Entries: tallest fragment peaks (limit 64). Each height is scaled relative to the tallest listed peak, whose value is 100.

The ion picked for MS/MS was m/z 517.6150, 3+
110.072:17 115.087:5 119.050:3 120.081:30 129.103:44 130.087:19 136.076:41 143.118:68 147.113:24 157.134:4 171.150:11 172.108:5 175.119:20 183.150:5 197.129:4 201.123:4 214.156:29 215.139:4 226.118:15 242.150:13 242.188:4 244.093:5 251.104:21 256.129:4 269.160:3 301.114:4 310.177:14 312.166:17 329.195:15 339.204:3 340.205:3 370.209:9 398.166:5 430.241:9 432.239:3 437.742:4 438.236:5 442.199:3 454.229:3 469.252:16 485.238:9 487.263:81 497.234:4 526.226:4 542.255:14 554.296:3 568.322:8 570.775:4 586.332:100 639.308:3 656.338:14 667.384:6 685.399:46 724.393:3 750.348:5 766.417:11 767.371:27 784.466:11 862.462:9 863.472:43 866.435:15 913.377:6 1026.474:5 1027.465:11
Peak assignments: y1 = 175.119; a2 = 214.156; PQ internal = 226.118; b2 = 242.150; QD internal = 244.093; GTP internal = 256.129; QDG internal = 301.114; y3-NH3 = 312.166; y3 = 329.195; b3 = 370.209; QDGP internal = 398.166; y4 = 430.241; y5-H2O = 469.252; b4 = 485.238; y5 = 487.263; b5 = 542.255; y6-H2O = 568.322; y6 = 586.332; b6 = 639.308; y7-H2O = 667.384; y7 = 685.399; b7-NH3 = 750.348; b7 = 767.371; y8 = 784.466; b8 = 866.435
Top hit: [Carbamidomethyl]-ALQDGPQVVVGTPGR
ID confidence: 75%
Other candidates: something else (prob. 25%)

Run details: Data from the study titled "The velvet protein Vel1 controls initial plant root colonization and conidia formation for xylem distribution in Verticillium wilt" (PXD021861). Derived from Verticillium dahliae JR2. Sample conditions: strain: JR2; material: mycelium; medium: potato dextrose medium; time: 72 h growth; extract: GFP-Trap affinity pull-down. Peptides were generated by digestion with trypsin. Which instrument? Q Exactive HF. Note that fragments of known charge are reported as if singly charged.